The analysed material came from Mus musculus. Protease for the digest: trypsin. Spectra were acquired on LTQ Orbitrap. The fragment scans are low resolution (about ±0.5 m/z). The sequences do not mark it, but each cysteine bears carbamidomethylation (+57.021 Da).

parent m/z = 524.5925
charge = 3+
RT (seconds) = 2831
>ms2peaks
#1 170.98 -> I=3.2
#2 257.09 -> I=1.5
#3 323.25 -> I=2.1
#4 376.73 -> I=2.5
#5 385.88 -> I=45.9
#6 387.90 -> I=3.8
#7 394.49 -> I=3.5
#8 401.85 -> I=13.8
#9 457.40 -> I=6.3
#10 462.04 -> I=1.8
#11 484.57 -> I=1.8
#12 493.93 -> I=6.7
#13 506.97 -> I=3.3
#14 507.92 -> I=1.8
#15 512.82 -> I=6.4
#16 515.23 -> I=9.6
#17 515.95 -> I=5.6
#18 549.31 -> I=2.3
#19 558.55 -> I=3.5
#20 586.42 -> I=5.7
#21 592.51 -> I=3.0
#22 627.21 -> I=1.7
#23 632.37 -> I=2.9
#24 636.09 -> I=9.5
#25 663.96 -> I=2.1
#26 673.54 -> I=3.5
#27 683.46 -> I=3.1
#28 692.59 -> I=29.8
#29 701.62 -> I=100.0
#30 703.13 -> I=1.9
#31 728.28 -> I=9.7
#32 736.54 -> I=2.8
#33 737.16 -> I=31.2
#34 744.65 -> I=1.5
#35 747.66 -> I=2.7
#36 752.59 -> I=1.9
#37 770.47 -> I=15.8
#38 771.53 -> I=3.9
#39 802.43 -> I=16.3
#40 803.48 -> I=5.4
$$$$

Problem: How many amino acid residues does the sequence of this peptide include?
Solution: A total of 13 residues.

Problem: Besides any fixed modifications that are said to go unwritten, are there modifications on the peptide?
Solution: Yes: a heavy SILAC label on R13.

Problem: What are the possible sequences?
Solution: VAMSHFEPSEYIR[+6.0201]
Confidence in the match: 0.99

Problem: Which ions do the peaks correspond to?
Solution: y11(2+) at 701.62 | y6(2+) at 385.88 | y12(2+) at 737.16 | y11-18(2+) at 692.59 | b7 at 802.43 | y6 at 770.47 | b7(2+) at 401.85 | y12-18(2+) or y12-17(2+) at 728.28 | y8-18(2+) or y8-17(2+) at 515.23 | y10(2+) at 636.09 | b9(2+) at 493.93 | y3 at 457.40 | y4 at 586.42 | b7 isotope at 803.48 | y6 isotope at 771.53 | b10(2+) at 558.55 | y9(2+) at 592.51 | b10-18(2+) at 549.31

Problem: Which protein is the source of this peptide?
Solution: Aconitate hydratase, mitochondrial (Aco2, Q99KI0), residues 32 to 44.

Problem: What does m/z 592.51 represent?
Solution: m/z 592.51 is identified as y9(2+), representing the last 9 residues (HFEPSEYIR), charge 2+.

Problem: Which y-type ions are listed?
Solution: y3, y4, y6, y9, y10, y11 and y12.